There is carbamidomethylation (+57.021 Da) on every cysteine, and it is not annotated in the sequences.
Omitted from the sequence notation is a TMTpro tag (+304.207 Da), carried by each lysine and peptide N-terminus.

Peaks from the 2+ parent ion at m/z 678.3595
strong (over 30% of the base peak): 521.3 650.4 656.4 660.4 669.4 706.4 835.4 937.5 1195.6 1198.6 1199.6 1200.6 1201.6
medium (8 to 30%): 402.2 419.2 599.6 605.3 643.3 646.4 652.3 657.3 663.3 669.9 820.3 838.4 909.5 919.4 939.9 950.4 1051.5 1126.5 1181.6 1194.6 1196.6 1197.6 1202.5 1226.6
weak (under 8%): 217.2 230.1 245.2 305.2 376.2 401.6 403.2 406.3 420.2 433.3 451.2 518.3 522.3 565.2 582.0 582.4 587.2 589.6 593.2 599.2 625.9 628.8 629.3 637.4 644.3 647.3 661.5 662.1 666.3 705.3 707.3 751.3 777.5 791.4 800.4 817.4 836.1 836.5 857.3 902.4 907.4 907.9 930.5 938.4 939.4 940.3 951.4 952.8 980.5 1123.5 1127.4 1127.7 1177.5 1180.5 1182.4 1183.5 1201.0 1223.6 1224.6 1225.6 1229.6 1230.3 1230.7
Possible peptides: {"TDETSVPFR": "99%"}
Mods: only the fixed ones; Formula: C53[13C]7H95N13[15N]2O20; Theoretical neutral mass: 1354.7053 Da; Explained intensity: 40%; Cleavages seen: 7 of 8; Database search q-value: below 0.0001; From protein: exo-alpha-sialidase (KY5_2262c, A0A291Q664); Position in protein: 2-10; Protein's organism: Streptomyces formicae; Residues the ladder does not order: P7-F8
Ions assigned: 305.2 y(2)-NH3 | 402.2 y(3)-NH3 | 403.2 y(3)-NH3 M+1 | 406.3 b(1) | 419.2 y(3) | 420.2 y(3) M+1 | 518.3 y(4) | 521.3 b(2) | 522.3 b(2) M+1 | 587.2 y(5)-H2O | 605.3 y(5) | 650.4 b(3) | 669.4 precursor-H2O(2+) | 706.4 y(6) | 707.3 y(6) M+1 | 751.3 b(4) | 817.4 y(7)-H2O | 820.3 b(5)-H2O | 835.4 y(7) | 838.4 b(5) | 909.5 a(6) | 919.4 b(6)-H2O | 937.5 b(6) | 938.4 b(6) M+1 | 950.4 y(8) | 951.4 y(8) M+1 | 1181.6 b(8)

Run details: Organism(s): Streptomyces formicae. Sample conditions: material: whole-cell biomass; medium: SFM agar; time: 5 days growth. The protease here was trypsin. The peptide ions were fragmented by CID; the mass spectrometer was Orbitrap Eclipse. Fragment tolerance: 0.5 m/z.